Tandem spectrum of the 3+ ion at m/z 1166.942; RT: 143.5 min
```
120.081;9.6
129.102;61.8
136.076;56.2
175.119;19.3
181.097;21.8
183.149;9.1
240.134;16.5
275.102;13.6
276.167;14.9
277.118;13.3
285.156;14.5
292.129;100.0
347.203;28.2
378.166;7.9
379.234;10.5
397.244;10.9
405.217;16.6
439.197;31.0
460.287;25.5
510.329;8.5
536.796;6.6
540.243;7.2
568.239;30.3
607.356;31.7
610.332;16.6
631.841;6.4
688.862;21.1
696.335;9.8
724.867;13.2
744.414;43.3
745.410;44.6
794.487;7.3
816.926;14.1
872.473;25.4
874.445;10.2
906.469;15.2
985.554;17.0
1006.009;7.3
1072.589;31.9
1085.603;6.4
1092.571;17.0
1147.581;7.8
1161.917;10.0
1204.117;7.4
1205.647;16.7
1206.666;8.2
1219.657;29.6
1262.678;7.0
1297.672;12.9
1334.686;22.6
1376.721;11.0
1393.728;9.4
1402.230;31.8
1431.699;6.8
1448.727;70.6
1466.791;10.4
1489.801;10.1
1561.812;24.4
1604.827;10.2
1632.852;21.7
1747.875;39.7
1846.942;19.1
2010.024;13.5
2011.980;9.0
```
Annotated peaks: 120.081 [imm F], 136.076 [imm Y], 175.119 [y1], 275.102 [b2-NH3], 276.167 [y2], 277.118 [int. FE], 285.156 [int. IGN], 292.129 [b2], 347.203 [y3], 378.166 [int. YVD], 397.244 [int. PISV], 439.197 [b3], 460.287 [y4], 510.329 [int. PISVI], 536.796 [y9²⁺], 540.243 [a4], 568.239 [b4], 607.356 [y5], 610.332 [y10²⁺], 631.841 [b11²⁺], 688.862 [b12²⁺], 696.335 [b5], 724.867 [y12²⁺], 744.414 [y6], 745.410 [b13²⁺], 816.926 [y14²⁺], 872.473 [y7], 874.445 [y15²⁺], 906.469 [b7], 985.554 [y8], 1072.589 [y9], 1092.571 [b9], 1147.581 [y20²⁺], 1204.117 [y21²⁺], 1205.647 [b10], 1219.657 [y10], 1262.678 [b11], 1334.686 [y11], 1376.721 [b12], 1393.728 [y25-NH3²⁺], 1402.230 [y25²⁺], 1431.699 [y12-NH3], 1448.727 [y12], 1489.801 [b13], 1561.812 [y13], 1632.852 [y14], 1747.875 [y15], 1846.942 [y16]
Sequence: YQFEKPISVIGNLYVDAINDFSLQHFLATR (very high, 99%)
Modified residues: none; Elemental formula: C163H244N40O46; Calculated monoisotopic mass: 3497.7983 Da; Share of listed intensity explained: 82%; Bonds covered: 26 of 29; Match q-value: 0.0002; Neutral mass: 3497.804 Da

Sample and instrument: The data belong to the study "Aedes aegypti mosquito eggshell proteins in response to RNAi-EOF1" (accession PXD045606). The sample was prepared from Aedes aegypti aegypti. Conditions of this sample: material: eggshell from mature ovarian follicles; extract: 6 M guanidine hydrochloride extraction, gel band; time: 4 days after blood meal. Peptides were produced with trypsin as the protease. Instrument used: Q Exactive Plus.